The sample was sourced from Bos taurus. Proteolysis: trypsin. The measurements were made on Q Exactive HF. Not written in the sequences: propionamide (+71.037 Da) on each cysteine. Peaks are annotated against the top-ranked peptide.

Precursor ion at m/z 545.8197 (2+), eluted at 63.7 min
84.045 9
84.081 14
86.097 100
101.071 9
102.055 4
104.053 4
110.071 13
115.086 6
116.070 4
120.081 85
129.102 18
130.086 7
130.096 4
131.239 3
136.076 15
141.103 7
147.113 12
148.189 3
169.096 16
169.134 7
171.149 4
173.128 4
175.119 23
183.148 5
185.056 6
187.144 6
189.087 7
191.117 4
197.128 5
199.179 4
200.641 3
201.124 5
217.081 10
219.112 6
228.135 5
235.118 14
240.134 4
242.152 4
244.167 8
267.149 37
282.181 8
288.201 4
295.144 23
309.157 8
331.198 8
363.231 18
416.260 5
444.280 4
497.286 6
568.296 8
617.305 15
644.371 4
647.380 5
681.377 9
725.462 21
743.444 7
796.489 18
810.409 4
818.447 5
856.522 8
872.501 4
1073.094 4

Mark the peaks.
84.081 [imm K-NH3] | 86.097 [imm L/I] | 120.081 [imm F] | 129.102 [y1-H2O] | 130.086 [y1-NH3] | 141.103 [AP-CO internal] | 147.113 [y1] | 169.096 [AP internal] | 173.128 [LS-CO internal] | 191.117 [FA-CO internal] | 201.124 [LS internal] | 219.112 [FA internal] | 240.134 [APA internal] | 244.167 [y2] | 267.149 [a2] | 282.181 [PAI internal] | 295.144 [b2] | 331.198 [y3] | 363.231 [y7++] | 444.280 [y4] | 725.462 [y7] | 796.489 [y8]

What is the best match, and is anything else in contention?
FFAPAILSPK (almost certain)

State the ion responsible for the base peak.
m/z: 86.097 | Ion: imm L/I | Description: the immonium ion of leucine or isoleucine